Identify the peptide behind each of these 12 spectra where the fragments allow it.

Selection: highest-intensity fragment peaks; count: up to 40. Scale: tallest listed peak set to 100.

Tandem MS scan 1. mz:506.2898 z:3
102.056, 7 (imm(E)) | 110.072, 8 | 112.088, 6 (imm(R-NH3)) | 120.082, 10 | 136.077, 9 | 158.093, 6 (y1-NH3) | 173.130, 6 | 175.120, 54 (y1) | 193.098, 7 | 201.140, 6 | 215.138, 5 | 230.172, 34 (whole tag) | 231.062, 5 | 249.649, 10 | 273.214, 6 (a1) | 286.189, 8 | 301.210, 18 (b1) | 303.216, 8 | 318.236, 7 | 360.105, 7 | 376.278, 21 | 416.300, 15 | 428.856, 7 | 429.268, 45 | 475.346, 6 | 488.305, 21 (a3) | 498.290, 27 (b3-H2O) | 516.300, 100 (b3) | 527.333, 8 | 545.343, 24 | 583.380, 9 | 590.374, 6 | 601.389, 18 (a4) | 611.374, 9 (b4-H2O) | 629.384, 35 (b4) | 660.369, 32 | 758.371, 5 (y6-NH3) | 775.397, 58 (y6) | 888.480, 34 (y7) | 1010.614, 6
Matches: {"[+229.1629]-ASQLIRDLSER": "35%", "something else": "65%"}
Observed mass: 1515.848 Da

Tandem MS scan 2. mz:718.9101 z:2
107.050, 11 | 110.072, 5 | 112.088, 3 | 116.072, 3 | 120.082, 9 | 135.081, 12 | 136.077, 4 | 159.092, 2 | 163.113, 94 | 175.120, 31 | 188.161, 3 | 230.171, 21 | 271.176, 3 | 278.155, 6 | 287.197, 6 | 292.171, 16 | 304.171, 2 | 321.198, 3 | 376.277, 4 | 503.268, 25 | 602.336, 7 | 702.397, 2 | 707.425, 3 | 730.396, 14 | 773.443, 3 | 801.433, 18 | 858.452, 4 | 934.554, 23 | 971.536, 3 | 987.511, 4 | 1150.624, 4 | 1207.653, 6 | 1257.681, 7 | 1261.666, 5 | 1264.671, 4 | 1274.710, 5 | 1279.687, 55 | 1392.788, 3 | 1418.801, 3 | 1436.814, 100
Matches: no confident match
Observed mass: 1435.806 Da

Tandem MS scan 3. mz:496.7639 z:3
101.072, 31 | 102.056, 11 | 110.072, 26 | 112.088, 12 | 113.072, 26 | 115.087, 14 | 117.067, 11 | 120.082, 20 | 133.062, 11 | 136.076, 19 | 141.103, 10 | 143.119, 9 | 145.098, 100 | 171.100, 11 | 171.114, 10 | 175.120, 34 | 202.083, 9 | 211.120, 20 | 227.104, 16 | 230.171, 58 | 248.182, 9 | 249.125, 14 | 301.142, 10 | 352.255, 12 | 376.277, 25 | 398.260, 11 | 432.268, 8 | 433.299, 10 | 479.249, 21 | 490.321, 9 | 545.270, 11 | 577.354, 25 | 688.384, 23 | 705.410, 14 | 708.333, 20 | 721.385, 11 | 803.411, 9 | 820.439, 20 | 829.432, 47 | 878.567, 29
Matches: not identified
Observed mass: 1487.270 Da

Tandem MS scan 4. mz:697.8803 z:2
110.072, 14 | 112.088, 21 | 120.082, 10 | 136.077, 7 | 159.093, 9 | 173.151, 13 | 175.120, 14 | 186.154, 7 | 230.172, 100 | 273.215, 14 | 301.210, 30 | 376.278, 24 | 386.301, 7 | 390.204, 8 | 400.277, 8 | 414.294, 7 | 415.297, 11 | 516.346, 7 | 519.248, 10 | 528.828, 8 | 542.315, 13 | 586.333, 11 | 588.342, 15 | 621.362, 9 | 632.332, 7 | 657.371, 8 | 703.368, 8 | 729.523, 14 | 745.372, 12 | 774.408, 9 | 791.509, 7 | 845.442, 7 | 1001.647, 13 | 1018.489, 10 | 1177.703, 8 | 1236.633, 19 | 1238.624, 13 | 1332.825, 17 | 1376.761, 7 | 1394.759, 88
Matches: unassigned
Observed mass: 1393.746 Da

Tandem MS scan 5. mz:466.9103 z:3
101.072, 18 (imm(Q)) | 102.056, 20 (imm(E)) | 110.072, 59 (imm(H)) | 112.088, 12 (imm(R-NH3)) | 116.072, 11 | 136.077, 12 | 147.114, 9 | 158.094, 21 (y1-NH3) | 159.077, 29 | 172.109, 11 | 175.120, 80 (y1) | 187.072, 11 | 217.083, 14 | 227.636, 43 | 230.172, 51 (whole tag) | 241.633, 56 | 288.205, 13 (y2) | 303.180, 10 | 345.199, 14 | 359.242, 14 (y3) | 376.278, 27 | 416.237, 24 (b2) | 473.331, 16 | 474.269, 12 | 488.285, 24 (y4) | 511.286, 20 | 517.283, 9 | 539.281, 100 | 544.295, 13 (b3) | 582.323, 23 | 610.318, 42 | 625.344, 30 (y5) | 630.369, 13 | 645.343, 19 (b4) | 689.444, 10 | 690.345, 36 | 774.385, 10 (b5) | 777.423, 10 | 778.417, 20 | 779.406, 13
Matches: {"[+229.1629]-ADQTEHEALR": "99%"}
Error: -0.8 ppm | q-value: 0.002 | Observed mass: 1397.709 Da

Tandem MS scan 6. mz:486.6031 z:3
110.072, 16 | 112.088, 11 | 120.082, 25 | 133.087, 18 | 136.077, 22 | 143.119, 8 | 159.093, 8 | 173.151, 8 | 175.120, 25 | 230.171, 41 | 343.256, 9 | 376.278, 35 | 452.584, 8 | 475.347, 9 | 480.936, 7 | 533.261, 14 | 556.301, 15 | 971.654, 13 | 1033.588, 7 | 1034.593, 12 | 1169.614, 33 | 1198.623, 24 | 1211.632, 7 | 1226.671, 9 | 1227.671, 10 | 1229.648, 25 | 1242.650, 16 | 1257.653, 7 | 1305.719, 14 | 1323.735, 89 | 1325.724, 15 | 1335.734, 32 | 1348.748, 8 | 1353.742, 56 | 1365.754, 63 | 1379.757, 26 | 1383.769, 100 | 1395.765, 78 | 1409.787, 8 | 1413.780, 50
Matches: not identified
Observed mass: 1456.787 Da

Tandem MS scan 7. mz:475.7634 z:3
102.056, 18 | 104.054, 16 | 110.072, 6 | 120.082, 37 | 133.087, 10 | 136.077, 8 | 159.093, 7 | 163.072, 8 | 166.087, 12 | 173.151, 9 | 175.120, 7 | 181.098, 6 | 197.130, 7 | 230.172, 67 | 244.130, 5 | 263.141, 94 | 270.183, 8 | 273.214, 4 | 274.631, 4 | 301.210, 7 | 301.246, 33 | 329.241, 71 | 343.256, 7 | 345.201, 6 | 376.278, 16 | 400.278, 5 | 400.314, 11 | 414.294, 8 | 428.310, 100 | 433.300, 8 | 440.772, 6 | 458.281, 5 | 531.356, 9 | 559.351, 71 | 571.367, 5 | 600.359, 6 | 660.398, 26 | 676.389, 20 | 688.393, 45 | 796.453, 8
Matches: unidentified
Observed mass: 1424.268 Da

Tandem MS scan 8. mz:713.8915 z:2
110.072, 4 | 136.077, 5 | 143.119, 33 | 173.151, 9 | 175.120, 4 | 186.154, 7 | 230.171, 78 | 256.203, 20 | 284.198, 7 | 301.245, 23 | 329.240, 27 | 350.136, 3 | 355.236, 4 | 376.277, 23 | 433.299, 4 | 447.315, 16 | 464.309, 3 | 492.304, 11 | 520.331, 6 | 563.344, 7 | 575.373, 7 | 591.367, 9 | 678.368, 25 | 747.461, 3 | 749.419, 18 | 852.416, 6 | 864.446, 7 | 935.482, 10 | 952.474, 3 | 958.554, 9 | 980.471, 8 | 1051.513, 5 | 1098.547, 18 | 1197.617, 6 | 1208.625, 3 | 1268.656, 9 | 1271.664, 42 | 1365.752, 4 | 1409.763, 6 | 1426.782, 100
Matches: no reliable match
Observed mass: 1425.768 Da

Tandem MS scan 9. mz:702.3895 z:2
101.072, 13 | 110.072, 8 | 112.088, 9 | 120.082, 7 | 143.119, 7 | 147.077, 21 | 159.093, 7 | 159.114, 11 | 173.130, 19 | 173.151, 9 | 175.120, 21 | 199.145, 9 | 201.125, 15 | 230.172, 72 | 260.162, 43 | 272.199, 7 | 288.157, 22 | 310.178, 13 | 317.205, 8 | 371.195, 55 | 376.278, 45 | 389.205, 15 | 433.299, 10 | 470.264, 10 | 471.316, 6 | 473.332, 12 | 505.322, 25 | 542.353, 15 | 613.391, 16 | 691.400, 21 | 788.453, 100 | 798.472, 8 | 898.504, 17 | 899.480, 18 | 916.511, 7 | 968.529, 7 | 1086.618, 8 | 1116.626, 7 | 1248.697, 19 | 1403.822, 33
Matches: unassigned
Observed mass: 1402.764 Da

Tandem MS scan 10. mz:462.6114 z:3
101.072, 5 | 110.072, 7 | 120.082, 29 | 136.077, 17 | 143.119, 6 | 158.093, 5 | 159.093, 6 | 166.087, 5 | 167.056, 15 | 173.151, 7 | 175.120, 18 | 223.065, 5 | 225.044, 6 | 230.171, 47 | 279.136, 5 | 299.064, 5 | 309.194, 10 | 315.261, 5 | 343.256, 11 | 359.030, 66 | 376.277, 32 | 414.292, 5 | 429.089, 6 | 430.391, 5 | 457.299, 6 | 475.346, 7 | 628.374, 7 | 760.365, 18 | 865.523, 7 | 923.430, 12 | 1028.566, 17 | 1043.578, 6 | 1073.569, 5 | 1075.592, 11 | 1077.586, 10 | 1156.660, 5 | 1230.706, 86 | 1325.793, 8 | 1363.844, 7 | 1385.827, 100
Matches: unknown
Observed mass: 1384.812 Da

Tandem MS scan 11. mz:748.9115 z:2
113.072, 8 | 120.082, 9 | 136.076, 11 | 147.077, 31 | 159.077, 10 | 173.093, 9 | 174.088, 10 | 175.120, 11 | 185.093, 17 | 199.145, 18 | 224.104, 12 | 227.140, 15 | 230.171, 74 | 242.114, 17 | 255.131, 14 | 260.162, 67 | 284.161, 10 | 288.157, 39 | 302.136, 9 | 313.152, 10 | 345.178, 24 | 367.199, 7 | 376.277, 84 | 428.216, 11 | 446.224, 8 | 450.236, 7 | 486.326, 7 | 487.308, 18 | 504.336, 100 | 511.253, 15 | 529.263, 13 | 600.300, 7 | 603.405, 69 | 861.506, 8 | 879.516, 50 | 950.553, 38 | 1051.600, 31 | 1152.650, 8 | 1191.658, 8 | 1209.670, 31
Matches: no confident match
Observed mass: 1495.808 Da

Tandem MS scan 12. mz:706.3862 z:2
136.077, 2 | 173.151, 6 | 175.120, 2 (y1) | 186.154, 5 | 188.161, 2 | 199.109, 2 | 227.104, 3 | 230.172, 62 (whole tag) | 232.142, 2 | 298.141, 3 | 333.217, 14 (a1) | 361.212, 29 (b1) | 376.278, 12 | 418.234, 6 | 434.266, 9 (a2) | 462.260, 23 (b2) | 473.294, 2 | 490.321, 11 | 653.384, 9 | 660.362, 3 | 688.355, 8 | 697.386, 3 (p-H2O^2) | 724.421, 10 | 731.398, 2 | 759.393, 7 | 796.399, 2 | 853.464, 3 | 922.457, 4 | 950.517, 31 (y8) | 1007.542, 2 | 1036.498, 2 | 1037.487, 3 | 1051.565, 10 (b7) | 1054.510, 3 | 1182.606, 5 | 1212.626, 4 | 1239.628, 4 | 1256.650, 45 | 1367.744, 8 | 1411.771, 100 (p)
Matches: {"[+229.1629]-MTSQARFSVR": "35%", "something else": "65%"}
Observed mass: 1410.758 Da

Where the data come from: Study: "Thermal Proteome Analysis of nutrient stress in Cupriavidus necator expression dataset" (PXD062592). Organism: Cupriavidus necator H16. Cells lysed in urea or heated over a 30–100 °C gradient then lysed; tryptic digestion, TMT-10plex labelling for thermal profiling; nano-LC C18, 300 min gradient; Q Exactive positive mode, top-12 DDA HCD; MaxQuant search. Digestion was done with trypsin. MS instrument: Q Exactive. Fragments with a clear isotope pattern were recalculated as singly charged ions.